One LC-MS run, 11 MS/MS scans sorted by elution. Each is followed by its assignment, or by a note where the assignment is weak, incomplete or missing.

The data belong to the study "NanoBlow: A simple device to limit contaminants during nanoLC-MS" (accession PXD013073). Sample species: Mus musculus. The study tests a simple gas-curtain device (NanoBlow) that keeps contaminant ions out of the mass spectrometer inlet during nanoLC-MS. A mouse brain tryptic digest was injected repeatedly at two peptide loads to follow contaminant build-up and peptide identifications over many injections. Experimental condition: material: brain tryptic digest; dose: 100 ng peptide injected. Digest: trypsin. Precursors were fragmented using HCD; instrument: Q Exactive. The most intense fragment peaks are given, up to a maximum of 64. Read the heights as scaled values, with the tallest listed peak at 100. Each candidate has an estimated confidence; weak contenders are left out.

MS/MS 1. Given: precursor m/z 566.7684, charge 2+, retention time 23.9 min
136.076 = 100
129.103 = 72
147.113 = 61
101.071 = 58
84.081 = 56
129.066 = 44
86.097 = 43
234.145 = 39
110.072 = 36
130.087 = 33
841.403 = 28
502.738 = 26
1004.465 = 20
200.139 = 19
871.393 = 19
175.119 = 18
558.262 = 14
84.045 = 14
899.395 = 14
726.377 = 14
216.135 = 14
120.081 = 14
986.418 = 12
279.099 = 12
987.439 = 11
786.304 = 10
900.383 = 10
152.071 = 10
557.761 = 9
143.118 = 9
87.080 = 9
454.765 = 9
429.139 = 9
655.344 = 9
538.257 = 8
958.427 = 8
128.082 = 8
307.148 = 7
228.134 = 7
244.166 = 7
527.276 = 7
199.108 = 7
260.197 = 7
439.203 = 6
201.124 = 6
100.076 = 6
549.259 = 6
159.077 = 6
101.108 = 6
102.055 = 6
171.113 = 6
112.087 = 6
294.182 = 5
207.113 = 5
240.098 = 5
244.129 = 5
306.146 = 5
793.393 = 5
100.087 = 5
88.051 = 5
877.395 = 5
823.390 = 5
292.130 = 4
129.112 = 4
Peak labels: none made
Peptide candidates: not identified

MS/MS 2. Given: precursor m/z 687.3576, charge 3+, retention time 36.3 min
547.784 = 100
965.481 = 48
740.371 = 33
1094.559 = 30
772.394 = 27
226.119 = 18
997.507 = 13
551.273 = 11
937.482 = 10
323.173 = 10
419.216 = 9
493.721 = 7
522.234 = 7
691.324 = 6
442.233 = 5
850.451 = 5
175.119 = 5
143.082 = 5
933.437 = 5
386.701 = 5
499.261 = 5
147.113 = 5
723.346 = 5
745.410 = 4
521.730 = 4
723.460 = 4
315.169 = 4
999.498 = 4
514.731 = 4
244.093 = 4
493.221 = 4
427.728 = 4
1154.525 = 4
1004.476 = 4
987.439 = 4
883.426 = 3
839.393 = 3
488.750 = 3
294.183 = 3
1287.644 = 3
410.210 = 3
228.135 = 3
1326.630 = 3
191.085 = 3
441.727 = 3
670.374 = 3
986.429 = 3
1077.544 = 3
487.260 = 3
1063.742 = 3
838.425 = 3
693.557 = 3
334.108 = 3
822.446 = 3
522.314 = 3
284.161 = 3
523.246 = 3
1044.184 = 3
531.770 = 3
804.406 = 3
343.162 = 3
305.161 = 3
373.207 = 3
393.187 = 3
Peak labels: none made
Peptide candidates: not identified

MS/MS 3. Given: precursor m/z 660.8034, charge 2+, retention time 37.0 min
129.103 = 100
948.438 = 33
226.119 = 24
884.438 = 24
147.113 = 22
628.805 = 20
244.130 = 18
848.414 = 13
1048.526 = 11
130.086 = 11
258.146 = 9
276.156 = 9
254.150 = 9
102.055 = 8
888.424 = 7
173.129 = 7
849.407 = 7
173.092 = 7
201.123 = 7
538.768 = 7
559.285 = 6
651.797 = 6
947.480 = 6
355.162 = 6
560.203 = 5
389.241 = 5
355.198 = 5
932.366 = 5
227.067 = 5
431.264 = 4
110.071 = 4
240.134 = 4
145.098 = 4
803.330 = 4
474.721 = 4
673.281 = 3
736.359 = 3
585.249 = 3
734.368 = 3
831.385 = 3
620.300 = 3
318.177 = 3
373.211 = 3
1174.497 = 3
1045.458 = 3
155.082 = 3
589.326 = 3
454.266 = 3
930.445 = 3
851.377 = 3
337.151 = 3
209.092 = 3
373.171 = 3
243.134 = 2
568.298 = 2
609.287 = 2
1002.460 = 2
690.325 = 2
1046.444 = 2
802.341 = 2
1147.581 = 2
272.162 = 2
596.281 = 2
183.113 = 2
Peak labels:
- y1, 147.113
- y2, 276.156
- y3, 389.241
- b2, 201.123
- b7, 803.330
- b8, 932.366
- b9, 1045.458
- b10, 1174.497
- y1-H2O, 129.103
- y1-NH3, 130.086
- y2-H2O, 258.146
- b2-H2O, 183.113
- a2, 173.129
- precursor-CH4SO++, 628.805
- precursor-H2O++, 651.797
- imm(E), 102.055
Peptide candidates: {"TVTEQN[Ammonia-loss]M[Oxidation]EIEK": "35%", "TVTEQ[Ammonia-loss]NM[Oxidation]EIEK": "20%", "anything else": "45%"}

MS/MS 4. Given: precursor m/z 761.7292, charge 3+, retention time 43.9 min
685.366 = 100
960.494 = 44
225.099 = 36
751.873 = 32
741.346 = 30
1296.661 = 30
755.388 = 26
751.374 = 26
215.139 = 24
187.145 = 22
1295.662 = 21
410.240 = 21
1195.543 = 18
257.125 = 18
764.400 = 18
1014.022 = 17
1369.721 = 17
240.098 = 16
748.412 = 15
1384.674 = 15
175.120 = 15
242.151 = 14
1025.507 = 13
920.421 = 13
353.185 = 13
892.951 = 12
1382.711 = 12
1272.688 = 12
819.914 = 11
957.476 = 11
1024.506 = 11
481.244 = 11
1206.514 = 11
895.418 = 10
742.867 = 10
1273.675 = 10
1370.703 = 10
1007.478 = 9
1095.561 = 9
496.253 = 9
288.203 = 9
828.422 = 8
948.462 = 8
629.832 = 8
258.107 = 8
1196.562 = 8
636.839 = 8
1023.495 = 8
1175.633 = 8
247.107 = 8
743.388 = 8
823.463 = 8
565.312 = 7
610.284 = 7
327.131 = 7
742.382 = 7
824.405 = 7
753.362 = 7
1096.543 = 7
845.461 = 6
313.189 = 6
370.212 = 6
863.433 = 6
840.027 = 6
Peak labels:
- y1, 175.120
- y6, 748.412
- y7, 863.433
- y8, 960.494
- y10, 1175.633
- y11, 1272.688
- y11++, 636.839
- y12, 1369.721
- y12++, 685.366
- y14++, 764.400
- y15++, 828.422
- y16++, 892.951
- b2, 257.125
- b3, 370.212
- y15-NH3++, 819.914
- y17-NH3++, 948.462
- b2-NH3, 240.098
- b3-NH3, 353.185
- b4-NH3, 481.244
- b5-NH3, 610.284
- b8-H2O, 895.418
- precursor-H2O+++, 755.388
- internal QL, 242.151
- internal QE, 258.107
- internal PSK, 313.189
- internal PPSK, 410.240
Peptide candidates: {"QQLQEQSAPPSKPDGQLQFR isolated at M+1": "85%", "anything else": "15%"}
Organism: Mus musculus

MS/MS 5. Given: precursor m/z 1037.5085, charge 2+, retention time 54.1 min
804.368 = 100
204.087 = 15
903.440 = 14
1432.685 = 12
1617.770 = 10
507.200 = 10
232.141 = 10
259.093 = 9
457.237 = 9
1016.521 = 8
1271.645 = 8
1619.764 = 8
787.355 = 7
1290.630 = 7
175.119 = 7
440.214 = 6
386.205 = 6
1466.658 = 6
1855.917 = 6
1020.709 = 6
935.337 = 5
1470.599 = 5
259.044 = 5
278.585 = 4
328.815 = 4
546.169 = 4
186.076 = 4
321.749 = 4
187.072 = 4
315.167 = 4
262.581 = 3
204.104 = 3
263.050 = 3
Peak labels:
- y1, 175.119
- y2, 232.141
- y4, 507.200
- y7, 804.368
- y8, 903.440
- y9, 1016.521
- y14, 1432.685
- y16, 1617.770
- b5, 457.237
- b5-NH3, 440.214
- internal SANL, 386.205
Peptide candidates: {"ASANLGQGSGSQLVPTVC[Carbamidomethyl]N[Deamidated]GR": "90%"}
Organism: Mus musculus

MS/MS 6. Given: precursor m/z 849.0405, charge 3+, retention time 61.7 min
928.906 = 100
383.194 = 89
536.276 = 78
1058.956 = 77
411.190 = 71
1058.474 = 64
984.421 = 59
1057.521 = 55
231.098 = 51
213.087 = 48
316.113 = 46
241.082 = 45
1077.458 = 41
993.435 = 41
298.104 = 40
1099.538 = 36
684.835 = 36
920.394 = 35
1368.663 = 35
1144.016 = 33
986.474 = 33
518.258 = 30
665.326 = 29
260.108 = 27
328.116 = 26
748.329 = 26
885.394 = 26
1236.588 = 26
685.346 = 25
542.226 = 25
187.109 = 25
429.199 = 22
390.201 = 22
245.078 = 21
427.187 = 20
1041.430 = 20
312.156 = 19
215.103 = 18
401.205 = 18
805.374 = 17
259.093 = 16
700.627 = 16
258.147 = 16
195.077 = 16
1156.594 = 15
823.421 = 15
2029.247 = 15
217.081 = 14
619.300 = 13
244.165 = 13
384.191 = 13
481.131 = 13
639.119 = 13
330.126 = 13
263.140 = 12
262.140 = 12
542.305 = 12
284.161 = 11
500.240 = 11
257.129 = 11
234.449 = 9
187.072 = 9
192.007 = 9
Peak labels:
- y2, 262.140
- y3, 390.201
- y4, 518.258
- y5, 665.326
- y9, 1099.538
- y10, 1236.588
- y13++, 805.374
- y14++, 885.394
- y15++, 928.906
- y16++, 993.435
- y17++, 1058.956
- y19++, 1144.016
- b2, 259.093
- b3, 316.113
- b4, 429.199
- y4-H2O, 500.240
- y15-NH3++, 920.394
- y16-H2O++, 984.421
- b2-H2O, 241.082
- b3-H2O, 298.104
- b4-H2O, 411.190
- b5-H2O, 542.226
- a2, 231.098
- a4, 401.205
- internal EG, 187.072
- internal Q[Deamidated]S, 217.081
- internal QM, 260.108
Peptide candidates: {"EEGLMQ[Deamidated]SC[Carbamidomethyl]NQMHASYLFQQDK": "75%", "EEGLMQSC[Carbamidomethyl]NQMHASYLFQQDK isolated at M+1": "25%"}
Organism: Mus musculus

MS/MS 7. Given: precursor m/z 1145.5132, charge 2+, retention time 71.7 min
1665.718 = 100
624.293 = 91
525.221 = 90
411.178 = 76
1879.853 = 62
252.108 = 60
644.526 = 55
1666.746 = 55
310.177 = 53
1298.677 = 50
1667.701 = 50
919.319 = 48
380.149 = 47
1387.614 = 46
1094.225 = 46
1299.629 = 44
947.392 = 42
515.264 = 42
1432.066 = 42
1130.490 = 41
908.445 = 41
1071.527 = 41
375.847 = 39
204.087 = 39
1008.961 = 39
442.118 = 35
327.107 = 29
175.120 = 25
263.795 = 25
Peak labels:
- y2, 310.177
- y13, 1666.746
- y15, 1879.853
- y16++, 1008.961
- b3, 411.178
- b4, 525.221
- b5, 624.293
- b7, 947.392
Peptide candidates: {"SWHNVYC[Carbamidomethyl]VINN[Deamidated]QEMGFYK": "30%", "SWHNVYC[Carbamidomethyl]VIN[Deamidated]NQEMGFYK": "25%", "SWHNVYC[Carbamidomethyl]VINNQ[Deamidated]EMGFYK": "20%", "anything else": "25%"}

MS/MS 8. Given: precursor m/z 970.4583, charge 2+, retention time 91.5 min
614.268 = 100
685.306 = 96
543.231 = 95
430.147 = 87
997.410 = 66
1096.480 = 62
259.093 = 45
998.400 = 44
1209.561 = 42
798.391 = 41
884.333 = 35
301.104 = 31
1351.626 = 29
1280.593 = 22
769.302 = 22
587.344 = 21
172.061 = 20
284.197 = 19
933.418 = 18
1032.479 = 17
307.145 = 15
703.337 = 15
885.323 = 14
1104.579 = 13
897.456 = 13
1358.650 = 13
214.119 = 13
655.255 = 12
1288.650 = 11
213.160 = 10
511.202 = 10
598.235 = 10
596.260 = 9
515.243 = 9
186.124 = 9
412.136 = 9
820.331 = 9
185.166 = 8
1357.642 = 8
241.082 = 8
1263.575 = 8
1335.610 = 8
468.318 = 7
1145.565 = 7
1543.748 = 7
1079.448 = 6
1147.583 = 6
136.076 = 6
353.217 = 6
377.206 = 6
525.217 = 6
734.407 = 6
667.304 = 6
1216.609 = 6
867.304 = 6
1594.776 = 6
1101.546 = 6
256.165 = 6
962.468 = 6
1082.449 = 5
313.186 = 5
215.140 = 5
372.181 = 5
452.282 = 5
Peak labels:
- y2, 307.145
- y4, 511.202
- y5, 598.235
- y6, 655.255
- y7, 769.302
- y8, 884.333
- y8-CH4SO, 820.331
- y8-NH3, 867.304
Peptide candidates: {"VDDELTALVVDNGSGM[Oxidation]C[Carbamidomethyl]K isolated at M+1": "80%", "anything else": "20%"}

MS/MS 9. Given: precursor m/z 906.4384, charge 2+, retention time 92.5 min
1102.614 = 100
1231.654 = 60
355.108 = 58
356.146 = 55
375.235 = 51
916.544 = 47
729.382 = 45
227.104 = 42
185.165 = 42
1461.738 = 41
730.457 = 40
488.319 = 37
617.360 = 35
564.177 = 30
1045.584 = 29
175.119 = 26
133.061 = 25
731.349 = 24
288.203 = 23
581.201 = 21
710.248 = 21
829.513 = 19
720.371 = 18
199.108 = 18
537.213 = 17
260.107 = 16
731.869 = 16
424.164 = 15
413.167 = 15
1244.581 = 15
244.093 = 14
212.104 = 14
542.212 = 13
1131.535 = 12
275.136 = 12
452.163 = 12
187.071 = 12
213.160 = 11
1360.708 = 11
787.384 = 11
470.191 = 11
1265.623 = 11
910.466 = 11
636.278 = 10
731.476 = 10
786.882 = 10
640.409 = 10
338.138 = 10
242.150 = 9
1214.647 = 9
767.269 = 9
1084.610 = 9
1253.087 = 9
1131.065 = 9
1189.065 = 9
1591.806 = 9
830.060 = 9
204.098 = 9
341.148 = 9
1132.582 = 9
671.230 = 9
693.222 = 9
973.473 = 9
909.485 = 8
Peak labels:
- y1, 175.119
- y2, 288.203
- y3, 375.235
- y4, 488.319
- y5, 617.360
- y6, 730.457
- y7, 829.513
- y8, 916.544
- y9, 1045.584
- y10, 1102.614
- y11, 1231.654
- y12, 1360.708
- y13++, 729.382
- b3, 355.108
- b4, 452.163
- b5, 581.201
- b6, 710.248
- b7, 767.269
- y10-H2O, 1084.610
- y11-NH3, 1214.647
- y13-H2O++, 720.371
- b5-NH3, 564.177
- b6-NH3, 693.222
- a4, 424.164
- internal VL-CO, 185.165
- internal EG, 187.071
- internal PE-CO, 199.108
- internal PN, 212.104
- internal VL, 213.160
- internal PE, 227.104
- internal PEE-H2O, 338.138
- internal NPE, 341.148
- internal PEE, 356.146
- internal PEEG, 413.167
- internal NPEE, 470.191
- internal PEEGE, 542.212
Peptide candidates: {"C[Pyro-carbamidomethyl]PNPEEGESVLELSLR": "70%", "anything else": "30%"}

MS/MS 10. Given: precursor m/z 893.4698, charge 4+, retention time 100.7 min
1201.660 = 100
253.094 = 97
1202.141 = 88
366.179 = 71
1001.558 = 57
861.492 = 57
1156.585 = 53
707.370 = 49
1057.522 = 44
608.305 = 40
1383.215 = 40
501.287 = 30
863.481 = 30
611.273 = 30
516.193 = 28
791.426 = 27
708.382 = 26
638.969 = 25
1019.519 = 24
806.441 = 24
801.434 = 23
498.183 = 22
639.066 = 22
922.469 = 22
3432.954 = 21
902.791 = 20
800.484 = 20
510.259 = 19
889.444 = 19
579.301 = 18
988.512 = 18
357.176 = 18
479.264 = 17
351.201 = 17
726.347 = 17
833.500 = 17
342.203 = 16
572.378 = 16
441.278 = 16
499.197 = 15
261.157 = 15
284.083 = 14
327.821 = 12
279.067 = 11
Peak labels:
- y2, 261.157
- y5, 572.378
- y7, 800.484
- y21++, 1202.141
- y25++, 1383.215
- y25+++, 922.469
- y27+++, 988.512
- b2, 253.094
- b3, 366.179
- b4, 479.264
- b5, 608.305
- b6, 707.370
- b7, 806.441
- y6-H2O++, 342.203
- b10-H2O, 1019.519
- b10-H2O++, 510.259
Peptide candidates: {"DHIIEVVGSSMPLIGDHQDEDKQ[Deamidated]LIVELVVNK": "35%", "DHIIEVVGSSMPLIGDHQ[Deamidated]DEDKQLIVELVVNK": "25%", "DHIIEVVGSSMPLIGDHQDEDKQLIVELVVNK isolated at M+1": "25%", "anything else": "15%"}
Organism: Mus musculus

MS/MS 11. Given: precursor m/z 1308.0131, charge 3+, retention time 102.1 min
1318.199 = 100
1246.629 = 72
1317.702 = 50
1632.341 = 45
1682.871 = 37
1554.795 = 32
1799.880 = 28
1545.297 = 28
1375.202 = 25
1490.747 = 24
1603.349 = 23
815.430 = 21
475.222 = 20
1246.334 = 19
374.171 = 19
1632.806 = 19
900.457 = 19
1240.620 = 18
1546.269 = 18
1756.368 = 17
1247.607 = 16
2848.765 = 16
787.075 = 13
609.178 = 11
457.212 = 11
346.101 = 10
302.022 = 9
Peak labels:
- y14, 1799.880
- y14++, 900.457
- y23++, 1317.702
- y24++, 1375.202
- y29++, 1632.341
- y30++, 1682.871
- y31++, 1756.368
- y33+++, 1246.629
- b8, 815.430
- y27-H2O++, 1545.297
- internal PEF, 374.171
- internal PEFT, 475.222
- y23++ 13C, 1318.199
Peptide candidates: {"ALPEFTGVQTQ[Deamidated]DPNAVVIGLAPEHFHYQLLNQAFR": "30%", "ALPEFTGVQ[Deamidated]TQDPNAVVIGLAPEHFHYQLLNQAFR": "20%", "anything else": "50%"}